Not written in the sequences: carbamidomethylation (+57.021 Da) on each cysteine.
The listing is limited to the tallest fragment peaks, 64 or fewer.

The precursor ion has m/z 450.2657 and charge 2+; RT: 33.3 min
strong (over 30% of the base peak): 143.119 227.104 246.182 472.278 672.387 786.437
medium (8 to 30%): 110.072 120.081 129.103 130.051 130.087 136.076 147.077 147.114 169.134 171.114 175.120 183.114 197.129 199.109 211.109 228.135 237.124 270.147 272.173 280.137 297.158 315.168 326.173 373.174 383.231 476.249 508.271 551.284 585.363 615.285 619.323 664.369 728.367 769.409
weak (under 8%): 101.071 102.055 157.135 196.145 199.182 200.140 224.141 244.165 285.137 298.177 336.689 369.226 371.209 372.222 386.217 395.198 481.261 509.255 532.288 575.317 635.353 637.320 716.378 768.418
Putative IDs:
1) INSIPEVK, 50%
2) INSLPEVK, 50%
Assignments (top candidate): 102.055 -> immonium E, 129.103 -> y1-H2O+, 130.087 -> y1-NH3+, 147.114 -> y1+, 200.140 -> a2+, 211.109 -> b2-NH3+, 228.135 -> b2+, 246.182 -> y2+, 297.158 -> b3-H2O+, 298.177 -> int SIP, 315.168 -> b3+, 326.173 -> int PEV, 472.278 -> y4+, 585.363 -> y5+, 637.320 -> b6-NH3+, 769.409 -> y7-NH3+, 786.437 -> y7+

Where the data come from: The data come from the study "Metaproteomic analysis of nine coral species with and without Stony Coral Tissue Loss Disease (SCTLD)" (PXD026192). Sample conditions: organism: Diploria labyrinthiformis; material: coral nubbin (tissue with skeleton). Protein cleavage by trypsin. Measurements were performed with Orbitrap Fusion Lumos as the instrument.